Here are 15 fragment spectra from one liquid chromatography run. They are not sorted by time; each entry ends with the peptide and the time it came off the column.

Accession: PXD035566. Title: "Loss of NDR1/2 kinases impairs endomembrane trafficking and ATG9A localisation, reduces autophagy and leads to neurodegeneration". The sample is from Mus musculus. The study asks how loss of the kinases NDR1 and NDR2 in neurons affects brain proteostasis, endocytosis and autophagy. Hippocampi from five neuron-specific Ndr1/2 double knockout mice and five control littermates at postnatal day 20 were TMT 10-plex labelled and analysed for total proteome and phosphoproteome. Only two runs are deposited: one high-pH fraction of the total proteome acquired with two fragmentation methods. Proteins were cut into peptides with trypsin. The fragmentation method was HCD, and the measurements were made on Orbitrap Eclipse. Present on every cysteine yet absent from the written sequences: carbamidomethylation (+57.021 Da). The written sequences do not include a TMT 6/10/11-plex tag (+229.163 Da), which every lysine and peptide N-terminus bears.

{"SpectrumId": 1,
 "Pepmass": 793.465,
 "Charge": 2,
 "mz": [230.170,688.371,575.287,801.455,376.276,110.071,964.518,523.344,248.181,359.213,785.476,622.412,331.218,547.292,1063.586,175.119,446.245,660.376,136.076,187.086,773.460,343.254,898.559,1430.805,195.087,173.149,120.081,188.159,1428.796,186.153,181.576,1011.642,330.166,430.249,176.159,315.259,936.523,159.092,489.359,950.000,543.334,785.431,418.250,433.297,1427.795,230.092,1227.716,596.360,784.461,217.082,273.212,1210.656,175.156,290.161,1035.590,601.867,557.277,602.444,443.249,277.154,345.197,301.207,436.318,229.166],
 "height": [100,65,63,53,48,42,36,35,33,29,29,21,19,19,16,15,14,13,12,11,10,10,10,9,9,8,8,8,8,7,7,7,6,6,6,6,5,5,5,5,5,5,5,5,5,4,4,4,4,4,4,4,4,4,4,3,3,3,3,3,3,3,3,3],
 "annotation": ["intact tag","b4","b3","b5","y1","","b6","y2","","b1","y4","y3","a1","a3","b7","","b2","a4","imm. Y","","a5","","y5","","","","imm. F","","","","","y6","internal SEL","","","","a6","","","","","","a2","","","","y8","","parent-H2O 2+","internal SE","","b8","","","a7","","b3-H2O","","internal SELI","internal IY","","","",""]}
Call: ESELIYVFK
Assignment confidence: very strong, 99%
Eluted at 122.2 min

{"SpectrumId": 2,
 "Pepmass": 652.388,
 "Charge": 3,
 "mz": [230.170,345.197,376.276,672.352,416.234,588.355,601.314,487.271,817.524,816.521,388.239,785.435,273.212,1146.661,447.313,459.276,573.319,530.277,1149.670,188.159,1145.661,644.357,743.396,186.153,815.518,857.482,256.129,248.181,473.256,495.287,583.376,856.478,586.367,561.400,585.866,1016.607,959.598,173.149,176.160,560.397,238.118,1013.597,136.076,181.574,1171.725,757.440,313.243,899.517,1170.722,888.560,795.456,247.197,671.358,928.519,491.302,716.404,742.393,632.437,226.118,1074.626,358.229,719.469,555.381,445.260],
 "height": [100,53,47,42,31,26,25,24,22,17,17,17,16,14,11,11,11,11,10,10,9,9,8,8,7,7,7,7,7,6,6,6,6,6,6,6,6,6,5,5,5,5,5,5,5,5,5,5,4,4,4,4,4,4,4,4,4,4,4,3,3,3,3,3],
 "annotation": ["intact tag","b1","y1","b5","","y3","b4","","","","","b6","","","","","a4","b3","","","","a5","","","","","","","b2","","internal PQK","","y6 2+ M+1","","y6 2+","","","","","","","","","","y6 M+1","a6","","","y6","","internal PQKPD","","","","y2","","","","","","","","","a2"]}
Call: DQGAALPQKPDK
Assignment confidence: very strong, 99%
Probably co-isolated: DAAPSALAK [z=2] - 416.234 b2 | 447.313 y2 | 487.271 b3 | 560.397 y3 | 671.358 b5 | 742.393 b6 | 815.518 y6
Eluted at 50.9 min

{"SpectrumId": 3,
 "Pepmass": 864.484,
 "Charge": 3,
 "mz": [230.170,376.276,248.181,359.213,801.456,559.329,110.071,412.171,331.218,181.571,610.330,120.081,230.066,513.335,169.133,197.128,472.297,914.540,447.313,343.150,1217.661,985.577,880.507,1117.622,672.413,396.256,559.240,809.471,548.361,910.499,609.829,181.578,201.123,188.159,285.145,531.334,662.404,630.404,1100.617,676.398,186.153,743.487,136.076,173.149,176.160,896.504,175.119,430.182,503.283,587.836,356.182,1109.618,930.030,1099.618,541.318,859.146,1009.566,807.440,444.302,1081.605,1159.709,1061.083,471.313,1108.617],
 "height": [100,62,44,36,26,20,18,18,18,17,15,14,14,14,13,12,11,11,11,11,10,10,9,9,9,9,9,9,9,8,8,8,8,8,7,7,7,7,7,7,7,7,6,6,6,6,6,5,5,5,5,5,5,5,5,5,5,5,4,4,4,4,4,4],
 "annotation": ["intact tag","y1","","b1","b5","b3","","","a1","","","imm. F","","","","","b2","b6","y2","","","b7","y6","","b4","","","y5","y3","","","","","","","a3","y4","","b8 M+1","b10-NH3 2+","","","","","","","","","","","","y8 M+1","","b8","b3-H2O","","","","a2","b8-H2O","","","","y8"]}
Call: ELSIELANIRDEVAFNTAK
Assignment confidence: very strong, 99%
Eluted at 130.9 min

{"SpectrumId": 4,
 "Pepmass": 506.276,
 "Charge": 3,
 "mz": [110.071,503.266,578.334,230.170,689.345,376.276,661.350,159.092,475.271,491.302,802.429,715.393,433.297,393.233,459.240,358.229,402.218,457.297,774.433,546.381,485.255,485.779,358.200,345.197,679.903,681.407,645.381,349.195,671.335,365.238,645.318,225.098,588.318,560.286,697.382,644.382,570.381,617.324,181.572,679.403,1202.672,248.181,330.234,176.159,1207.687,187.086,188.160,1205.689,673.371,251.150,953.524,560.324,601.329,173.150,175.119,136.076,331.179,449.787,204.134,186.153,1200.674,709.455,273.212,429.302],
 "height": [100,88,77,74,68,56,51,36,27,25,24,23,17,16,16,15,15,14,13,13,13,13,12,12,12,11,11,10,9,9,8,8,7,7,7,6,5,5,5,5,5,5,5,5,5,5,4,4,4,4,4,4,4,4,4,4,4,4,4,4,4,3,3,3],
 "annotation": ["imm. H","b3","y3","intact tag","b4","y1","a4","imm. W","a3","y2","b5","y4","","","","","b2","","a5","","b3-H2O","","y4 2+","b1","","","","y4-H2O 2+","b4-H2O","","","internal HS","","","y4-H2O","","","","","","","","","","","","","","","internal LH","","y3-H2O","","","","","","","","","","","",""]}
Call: DGTWLHSDK
Assignment confidence: very strong, 99%
Eluted at 52.8 min

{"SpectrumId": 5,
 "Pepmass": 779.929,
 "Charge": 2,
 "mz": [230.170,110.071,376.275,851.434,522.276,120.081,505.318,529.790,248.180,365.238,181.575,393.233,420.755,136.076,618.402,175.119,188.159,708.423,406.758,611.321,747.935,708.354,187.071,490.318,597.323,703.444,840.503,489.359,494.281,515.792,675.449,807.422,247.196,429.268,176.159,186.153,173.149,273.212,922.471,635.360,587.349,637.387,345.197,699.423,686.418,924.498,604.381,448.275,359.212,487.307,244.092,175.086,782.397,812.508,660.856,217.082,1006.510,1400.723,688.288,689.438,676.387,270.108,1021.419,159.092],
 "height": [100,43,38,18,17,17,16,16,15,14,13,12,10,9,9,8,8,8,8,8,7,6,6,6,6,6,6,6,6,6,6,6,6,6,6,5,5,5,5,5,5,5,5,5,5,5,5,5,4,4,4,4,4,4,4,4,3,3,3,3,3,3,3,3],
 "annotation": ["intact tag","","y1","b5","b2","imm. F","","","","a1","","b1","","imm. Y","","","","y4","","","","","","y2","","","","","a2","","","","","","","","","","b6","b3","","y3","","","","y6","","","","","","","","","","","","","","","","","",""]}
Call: YELTDAFNK
Assignment confidence: very strong, 99%
Eluted at 98.4 min

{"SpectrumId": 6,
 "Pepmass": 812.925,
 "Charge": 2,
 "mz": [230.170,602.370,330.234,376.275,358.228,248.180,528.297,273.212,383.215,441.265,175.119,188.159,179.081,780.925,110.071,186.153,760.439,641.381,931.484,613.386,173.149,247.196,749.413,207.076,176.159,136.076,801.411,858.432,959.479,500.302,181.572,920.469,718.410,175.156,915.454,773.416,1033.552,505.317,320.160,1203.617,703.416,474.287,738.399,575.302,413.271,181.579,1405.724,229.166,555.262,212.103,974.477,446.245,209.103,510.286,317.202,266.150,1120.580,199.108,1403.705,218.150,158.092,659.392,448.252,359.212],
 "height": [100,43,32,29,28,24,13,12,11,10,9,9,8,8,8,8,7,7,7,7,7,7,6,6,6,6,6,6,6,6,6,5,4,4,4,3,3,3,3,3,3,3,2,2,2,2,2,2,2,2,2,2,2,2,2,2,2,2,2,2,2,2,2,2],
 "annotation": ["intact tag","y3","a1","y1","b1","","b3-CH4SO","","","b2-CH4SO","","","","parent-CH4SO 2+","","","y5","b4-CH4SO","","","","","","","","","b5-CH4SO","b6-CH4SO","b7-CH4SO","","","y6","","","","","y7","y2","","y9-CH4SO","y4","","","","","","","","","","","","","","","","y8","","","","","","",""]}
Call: QM(ox)SLCGTPEK
Assignment confidence: very strong, 99%
Eluted at 42.7 min

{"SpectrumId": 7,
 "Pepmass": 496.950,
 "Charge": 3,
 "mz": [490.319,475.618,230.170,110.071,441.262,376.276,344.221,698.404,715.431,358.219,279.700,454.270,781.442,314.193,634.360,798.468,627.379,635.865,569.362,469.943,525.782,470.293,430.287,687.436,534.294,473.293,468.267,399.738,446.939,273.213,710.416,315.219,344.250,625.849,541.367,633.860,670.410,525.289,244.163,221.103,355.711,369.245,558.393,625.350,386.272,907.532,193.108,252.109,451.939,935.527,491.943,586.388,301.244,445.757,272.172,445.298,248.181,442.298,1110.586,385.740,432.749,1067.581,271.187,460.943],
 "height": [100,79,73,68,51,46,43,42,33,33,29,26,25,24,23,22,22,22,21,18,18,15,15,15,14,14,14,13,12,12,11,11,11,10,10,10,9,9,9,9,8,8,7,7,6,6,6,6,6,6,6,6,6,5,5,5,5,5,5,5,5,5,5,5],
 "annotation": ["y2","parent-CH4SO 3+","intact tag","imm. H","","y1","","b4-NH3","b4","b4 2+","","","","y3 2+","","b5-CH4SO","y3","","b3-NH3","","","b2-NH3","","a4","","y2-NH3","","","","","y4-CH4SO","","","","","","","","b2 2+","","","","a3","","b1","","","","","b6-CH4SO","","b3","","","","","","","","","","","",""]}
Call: RTVEM(ox)HNK
Assignment confidence: very strong, 99%
Eluted at 21.2 min

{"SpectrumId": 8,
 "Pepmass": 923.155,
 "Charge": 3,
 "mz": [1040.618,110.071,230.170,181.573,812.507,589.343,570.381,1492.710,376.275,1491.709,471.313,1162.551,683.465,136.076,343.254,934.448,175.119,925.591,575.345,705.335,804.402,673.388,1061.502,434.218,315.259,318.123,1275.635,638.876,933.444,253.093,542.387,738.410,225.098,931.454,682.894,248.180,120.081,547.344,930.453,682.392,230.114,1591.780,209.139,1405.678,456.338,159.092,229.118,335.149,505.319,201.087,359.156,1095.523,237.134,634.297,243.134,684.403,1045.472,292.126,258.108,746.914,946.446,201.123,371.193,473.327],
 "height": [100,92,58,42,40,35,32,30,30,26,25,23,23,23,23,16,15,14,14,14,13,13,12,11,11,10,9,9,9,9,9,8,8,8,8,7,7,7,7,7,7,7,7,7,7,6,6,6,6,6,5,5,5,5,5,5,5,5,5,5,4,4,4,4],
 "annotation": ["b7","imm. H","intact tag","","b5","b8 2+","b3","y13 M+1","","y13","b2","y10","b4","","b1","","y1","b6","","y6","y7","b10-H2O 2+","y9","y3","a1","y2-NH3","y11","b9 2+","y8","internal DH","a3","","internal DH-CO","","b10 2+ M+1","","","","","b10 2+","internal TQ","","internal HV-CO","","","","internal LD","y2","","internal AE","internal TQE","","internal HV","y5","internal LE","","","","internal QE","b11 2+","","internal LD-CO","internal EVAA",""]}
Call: LQVLELDHVSEITQEVAAEVCR
Assignment confidence: very strong, 99%
Eluted at 154.8 min

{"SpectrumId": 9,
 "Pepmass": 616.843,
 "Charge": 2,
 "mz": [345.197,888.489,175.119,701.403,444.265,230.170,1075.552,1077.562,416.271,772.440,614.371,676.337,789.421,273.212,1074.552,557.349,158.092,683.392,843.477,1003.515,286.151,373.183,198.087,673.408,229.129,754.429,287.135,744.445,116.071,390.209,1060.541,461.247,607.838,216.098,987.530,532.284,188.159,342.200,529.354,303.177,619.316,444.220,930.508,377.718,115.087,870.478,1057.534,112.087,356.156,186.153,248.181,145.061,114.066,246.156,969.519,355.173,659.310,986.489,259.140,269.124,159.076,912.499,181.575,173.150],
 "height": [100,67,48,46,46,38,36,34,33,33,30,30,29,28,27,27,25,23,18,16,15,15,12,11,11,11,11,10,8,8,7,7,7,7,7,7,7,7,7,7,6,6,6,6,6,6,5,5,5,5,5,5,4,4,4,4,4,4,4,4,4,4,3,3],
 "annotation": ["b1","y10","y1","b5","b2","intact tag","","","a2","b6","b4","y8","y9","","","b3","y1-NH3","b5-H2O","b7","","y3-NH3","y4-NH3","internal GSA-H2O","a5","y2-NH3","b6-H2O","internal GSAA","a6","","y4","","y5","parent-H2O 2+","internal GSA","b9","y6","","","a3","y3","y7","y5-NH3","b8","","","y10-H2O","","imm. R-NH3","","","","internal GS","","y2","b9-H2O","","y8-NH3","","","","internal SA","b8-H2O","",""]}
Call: DVLGSAASGAR
Assignment confidence: very strong, 99%
Eluted at 46.1 min

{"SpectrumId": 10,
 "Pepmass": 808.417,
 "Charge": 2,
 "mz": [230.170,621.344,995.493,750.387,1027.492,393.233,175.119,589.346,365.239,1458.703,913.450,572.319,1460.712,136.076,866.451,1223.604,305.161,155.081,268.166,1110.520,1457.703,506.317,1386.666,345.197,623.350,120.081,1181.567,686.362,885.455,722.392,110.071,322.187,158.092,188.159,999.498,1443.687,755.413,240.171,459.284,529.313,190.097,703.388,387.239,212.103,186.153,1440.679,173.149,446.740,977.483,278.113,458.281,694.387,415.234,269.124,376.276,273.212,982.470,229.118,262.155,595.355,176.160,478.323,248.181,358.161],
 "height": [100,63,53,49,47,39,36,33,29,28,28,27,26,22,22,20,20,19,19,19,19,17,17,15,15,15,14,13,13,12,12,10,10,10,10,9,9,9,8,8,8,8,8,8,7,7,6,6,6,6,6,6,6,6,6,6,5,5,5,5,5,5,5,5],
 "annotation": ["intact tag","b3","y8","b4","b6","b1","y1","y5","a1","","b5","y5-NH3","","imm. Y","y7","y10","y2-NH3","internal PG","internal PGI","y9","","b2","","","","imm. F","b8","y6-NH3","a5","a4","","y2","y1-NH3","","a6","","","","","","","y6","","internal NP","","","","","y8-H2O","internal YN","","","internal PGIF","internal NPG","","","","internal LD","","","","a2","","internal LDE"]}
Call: YLDEYNPGIFR
Assignment confidence: very strong, 99%
Eluted at 110.5 min

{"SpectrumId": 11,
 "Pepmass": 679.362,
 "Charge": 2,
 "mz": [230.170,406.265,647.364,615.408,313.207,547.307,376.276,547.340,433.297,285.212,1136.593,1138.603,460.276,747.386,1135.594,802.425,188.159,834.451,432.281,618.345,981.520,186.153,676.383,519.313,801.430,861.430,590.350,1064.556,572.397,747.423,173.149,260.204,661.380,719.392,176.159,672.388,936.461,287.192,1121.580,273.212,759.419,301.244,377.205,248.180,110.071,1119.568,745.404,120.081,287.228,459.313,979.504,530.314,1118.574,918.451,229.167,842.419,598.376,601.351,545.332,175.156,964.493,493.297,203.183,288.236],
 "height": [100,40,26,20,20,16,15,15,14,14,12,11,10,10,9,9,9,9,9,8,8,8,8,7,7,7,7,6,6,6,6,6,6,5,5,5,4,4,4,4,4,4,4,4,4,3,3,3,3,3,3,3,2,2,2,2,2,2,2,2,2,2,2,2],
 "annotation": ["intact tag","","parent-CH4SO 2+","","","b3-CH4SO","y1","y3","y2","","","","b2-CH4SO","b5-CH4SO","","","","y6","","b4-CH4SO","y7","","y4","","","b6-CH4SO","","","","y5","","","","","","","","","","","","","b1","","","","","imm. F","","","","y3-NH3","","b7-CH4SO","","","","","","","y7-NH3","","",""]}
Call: M(ox)FSAENGK
Assignment confidence: very strong, 99%
Eluted at 41.2 min

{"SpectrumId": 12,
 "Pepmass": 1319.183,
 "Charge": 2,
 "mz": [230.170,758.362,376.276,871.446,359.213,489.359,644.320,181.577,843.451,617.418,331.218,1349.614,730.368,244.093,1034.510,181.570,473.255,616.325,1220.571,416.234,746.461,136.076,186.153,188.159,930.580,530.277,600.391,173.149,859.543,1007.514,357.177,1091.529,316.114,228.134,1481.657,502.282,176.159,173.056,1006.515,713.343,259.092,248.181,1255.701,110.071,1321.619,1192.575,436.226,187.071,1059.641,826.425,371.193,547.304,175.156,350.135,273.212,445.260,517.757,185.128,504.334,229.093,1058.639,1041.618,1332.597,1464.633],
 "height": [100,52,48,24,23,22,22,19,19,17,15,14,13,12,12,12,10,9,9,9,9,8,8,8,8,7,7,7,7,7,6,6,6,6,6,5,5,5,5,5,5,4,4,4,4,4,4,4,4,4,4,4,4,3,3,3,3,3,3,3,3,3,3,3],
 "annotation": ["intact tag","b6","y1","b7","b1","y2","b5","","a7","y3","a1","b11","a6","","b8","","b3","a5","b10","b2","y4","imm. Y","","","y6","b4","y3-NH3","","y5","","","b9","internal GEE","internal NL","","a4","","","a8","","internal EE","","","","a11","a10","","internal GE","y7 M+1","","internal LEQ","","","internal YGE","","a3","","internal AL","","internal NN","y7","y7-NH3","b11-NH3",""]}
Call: EGGGNNLYGEEMVQALEQLK
Assignment confidence: very strong, 99%
Eluted at 154.5 min

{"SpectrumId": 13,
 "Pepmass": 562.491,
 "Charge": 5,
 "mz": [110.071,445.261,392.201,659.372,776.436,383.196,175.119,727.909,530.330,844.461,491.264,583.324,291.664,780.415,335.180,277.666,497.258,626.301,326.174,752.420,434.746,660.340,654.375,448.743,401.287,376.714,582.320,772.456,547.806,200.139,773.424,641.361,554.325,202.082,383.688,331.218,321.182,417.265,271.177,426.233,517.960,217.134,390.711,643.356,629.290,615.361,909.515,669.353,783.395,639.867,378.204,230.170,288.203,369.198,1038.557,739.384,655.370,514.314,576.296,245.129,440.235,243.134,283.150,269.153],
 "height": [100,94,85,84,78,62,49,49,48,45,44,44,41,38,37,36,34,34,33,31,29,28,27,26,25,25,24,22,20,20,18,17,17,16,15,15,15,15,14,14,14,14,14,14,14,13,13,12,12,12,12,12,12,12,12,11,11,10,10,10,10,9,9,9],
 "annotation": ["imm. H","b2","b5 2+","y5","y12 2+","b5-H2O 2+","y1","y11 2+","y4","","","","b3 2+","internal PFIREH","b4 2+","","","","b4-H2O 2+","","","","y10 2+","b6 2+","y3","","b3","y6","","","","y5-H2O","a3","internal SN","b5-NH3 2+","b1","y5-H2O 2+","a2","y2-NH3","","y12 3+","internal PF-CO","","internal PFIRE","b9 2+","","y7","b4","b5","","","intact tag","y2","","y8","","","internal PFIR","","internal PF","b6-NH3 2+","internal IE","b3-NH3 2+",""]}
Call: TNHSNIMDDPFIREHIEELLR
Assignment confidence: very strong, 99%
Probably co-isolated: TEAEIAHIALETLEGHQR [z=4] - 497.258 y4 | 626.301 y5 | 660.340 b4 | 739.384 y6 | 773.424 b5 | 844.461 b6
Eluted at 118.5 min

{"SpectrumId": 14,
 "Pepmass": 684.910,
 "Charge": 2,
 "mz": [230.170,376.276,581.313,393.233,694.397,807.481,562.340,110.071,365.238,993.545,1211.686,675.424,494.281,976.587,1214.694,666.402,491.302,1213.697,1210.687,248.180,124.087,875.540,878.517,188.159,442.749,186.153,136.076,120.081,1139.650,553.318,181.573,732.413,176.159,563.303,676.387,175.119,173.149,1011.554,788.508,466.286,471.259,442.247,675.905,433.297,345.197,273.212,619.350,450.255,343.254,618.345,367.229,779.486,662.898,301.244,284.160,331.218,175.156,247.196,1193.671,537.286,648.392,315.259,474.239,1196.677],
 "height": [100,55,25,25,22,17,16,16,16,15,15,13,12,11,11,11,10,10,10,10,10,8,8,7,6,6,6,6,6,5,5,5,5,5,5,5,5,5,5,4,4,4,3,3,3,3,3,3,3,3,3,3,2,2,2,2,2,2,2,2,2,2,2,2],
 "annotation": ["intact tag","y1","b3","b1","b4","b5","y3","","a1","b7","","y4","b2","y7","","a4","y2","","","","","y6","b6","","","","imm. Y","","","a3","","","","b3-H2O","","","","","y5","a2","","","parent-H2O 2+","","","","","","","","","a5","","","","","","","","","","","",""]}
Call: YTSLLADK
Assignment confidence: very strong, 99%
Eluted at 88.9 min

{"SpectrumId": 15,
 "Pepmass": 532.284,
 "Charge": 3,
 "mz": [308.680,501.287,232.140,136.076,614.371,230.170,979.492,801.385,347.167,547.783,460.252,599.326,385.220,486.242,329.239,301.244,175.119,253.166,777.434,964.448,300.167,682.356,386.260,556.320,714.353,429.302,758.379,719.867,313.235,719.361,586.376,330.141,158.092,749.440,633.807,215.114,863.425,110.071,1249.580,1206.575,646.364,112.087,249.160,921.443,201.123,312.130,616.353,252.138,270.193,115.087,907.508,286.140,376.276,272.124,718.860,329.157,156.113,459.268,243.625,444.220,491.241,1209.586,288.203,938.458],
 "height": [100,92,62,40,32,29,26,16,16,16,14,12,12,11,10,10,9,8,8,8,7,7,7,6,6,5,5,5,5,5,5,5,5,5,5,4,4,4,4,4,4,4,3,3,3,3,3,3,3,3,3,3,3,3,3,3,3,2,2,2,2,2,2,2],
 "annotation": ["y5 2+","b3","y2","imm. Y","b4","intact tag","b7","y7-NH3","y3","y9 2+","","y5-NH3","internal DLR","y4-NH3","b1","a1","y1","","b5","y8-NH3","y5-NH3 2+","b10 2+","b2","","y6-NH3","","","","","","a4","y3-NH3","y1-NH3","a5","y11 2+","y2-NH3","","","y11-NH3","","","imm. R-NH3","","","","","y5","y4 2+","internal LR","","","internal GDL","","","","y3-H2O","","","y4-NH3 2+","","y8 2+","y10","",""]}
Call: VGDLYSDLRDGR
Assignment confidence: very strong, 99%
Eluted at 80.8 min